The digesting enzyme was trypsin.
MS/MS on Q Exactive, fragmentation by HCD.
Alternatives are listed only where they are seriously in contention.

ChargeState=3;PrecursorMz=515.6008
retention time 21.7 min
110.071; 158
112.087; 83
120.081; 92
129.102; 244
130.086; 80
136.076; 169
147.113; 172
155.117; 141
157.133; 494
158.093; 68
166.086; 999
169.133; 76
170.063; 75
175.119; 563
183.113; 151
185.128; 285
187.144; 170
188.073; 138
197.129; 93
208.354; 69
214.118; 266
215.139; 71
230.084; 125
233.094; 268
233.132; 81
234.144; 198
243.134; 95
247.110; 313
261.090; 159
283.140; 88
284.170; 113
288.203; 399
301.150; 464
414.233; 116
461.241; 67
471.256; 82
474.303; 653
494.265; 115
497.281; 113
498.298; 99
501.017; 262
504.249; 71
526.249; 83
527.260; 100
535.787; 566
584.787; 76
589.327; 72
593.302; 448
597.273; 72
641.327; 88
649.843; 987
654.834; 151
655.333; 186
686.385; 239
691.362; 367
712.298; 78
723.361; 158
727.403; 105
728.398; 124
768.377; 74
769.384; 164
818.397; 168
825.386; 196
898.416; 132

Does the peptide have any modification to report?
Yes, the peptide carries oxidation on M2 and deamidation on N9.

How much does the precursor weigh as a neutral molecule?
1543.781 Da, calculated as (m/z − 1.00728) × 3.

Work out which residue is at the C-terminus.
That is arginine (R).

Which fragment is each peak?
| m/z | ion |
|---|---|
| 175.12 | y1 |
| 288.20 | y2 |
| 474.30 | y4 |
| 589.33 | y5 |
| 686.39 | y6 |
| 535.79 | y9++ |
| 593.30 | y10++ |
| 649.84 | y11++ |
| 723.36 | y12++ |
| 247.11 | b2 |
| 158.09 | y1-NH3 |
| 584.79 | y10-NH3++ |
| 641.33 | y11-NH3++ |
| 691.36 | y12-CH4SO++ |
| 183.11 | b2-CH4SO |
| 494.27 | precursor-CH4SO+++ |
| 112.09 | imm R-NH3 |

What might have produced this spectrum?
VM[Oxidation]IDNNRPN[Deamidated]SVLR (almost certain, 98%)

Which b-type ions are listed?
b2.

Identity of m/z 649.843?
The ion observed at m/z 649.843 is y11++. It represents the last 11 residues (IDNNRPNSVLR), charge 2+.

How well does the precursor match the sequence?
Calculation gives m/z 515.5998, hence an error of +1.9 ppm.

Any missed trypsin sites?
No missed sites.